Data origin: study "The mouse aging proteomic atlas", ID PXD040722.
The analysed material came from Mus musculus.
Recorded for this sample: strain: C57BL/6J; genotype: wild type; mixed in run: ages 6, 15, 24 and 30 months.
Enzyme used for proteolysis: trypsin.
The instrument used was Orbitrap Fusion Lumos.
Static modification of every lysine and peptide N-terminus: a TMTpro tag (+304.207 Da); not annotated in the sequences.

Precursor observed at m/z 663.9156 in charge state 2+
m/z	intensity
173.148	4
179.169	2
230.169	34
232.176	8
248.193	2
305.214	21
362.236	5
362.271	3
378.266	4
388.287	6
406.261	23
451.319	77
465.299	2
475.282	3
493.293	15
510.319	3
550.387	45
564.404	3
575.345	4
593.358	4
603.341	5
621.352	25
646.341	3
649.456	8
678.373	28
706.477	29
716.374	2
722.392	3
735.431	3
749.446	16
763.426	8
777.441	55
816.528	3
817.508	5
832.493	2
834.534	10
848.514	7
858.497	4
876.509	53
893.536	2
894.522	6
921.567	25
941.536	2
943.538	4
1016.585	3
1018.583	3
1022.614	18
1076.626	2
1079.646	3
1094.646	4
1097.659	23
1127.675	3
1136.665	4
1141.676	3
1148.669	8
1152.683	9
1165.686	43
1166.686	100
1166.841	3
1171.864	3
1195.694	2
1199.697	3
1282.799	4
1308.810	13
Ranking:
1) TSQGVVK 99%
Elemental formula: C46[13C]14H105N11[15N]4O17 | Monoisotopic mass: 1325.8164 Da | Precursor mass error: +0.2 ppm | Intensity explained: 56% | Taxon: Mus musculus | Precursor neutral mass: 1325.817 Da
Fragment matches: y1 (451.319); y2 (550.387); y3 (649.456); y4 (706.477); y5 (834.534); y6 (921.567); b1 (406.261); b2 (493.293); b3 (621.352); b4 (678.373); b5 (777.441); b6 (876.509); y5-NH3 (817.508); b2-H2O (475.282); b3-H2O (603.341); b6-H2O (858.497); a1 (378.266); a2 (465.299); a3 (593.358); a5 (749.446); a6 (848.514); whole tag (305.214)